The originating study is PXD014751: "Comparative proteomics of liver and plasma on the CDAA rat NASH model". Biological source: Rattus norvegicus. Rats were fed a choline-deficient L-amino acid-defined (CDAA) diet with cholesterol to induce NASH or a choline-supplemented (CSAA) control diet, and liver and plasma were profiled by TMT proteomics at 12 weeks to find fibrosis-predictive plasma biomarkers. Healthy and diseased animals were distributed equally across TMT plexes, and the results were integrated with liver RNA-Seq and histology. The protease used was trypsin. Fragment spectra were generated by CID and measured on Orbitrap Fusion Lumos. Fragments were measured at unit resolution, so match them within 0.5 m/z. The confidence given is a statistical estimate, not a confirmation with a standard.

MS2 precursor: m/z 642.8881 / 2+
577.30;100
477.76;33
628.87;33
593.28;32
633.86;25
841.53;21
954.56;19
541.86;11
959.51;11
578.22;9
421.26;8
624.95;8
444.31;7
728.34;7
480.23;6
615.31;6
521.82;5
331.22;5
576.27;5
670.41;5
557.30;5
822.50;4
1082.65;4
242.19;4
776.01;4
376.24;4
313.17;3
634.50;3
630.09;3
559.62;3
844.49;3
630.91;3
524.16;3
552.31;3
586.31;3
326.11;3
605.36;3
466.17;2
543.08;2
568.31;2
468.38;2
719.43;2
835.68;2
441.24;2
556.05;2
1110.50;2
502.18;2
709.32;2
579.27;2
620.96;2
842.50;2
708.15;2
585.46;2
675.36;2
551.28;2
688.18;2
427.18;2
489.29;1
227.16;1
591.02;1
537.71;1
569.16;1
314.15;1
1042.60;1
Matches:
1. [+229.1629]-NDGVLLLQAL (99%)
Mods: a TMT 6/10/11-plex tag on the N-terminus
Monoisotopic mass: 1283.7652 Da
Share of listed intensity explained: 24%
Species: Rattus norvegicus
Specificity: one end was not made by the enzyme
Order taken from the database: N1-V4, A9-L10
What each peak is:
577.30;100 [?]
477.76;33 [?]
628.87;33 [?]
593.28;32 [?]
633.86;25 [prec-H2O(2+)]
841.53;21 [b6]
954.56;19 [b7]
541.86;11 [?]
959.51;11 [?]
578.22;9 [?]
421.26;8 [?]
624.95;8 [?]
444.31;7 [y4]
728.34;7 [b5]
480.23;6 [?]
615.31;6 [b4]
521.82;5 [?]
331.22;5 [y3]
576.27;5 [?]
670.41;5 [y6]
557.30;5 [y5]
822.50;4 [?]
1082.65;4 [b8]
242.19;4 [?]
776.01;4 [?]
376.24;4 [?]
313.17;3 [y3-H2O]
634.50;3 [?]
630.09;3 [?]
559.62;3 [?]
844.49;3 [?]
630.91;3 [?]
524.16;3 [?]
552.31;3 [?]
586.31;3 [?]
326.11;3 [?]
605.36;3 [?]
466.17;2 [?]
543.08;2 [?]
568.31;2 [?]
468.38;2 [?]
719.43;2 [?]
835.68;2 [?]
441.24;2 [?]
556.05;2 [?]
1110.50;2 [?]
502.18;2 [?]
709.32;2 [?]
579.27;2 [?]
620.96;2 [?]
842.50;2 [b6 iso1]
708.15;2 [?]
585.46;2 [?]
675.36;2 [?]
551.28;2 [?]
688.18;2 [?]
427.18;2 [?]
489.29;1 [?]
227.16;1 [?]
591.02;1 [?]
537.71;1 [?]
569.16;1 [?]
314.15;1 [?]
1042.60;1 [?]